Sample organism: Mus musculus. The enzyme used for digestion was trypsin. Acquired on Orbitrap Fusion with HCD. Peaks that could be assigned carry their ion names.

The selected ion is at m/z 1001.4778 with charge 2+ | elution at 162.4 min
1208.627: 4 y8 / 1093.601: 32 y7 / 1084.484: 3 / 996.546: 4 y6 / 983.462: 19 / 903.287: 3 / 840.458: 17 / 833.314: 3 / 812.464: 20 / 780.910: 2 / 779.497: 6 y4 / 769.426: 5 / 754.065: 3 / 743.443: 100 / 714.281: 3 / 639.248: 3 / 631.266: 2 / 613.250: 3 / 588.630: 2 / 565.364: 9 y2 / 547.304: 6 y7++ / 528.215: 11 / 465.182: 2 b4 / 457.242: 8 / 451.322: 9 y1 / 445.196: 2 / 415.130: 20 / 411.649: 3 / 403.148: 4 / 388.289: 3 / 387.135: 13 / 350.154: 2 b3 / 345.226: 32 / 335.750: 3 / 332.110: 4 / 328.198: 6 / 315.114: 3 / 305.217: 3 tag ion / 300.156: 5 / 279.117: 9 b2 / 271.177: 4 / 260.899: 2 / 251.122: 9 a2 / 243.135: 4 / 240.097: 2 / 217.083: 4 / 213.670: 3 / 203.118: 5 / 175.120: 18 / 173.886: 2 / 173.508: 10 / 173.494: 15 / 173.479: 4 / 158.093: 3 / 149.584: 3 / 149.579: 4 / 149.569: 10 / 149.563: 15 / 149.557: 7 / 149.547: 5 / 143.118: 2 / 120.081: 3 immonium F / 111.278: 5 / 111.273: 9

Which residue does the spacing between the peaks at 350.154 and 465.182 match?
Difference 115.028, in line with aspartate (D) (residue mass 115.027).

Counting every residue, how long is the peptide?
15 residues long.

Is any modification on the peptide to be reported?
Reportable modification: yes; carbamidomethylation on C11 and a TMTpro tag on K15.

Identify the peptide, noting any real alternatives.
FMADTDLDPGC[+57.0215]TLNK[+304.2071] (confidence 99%)

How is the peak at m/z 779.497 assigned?
m/z 779.497 is y4: the last 4 residues (TLNK), charge 1+.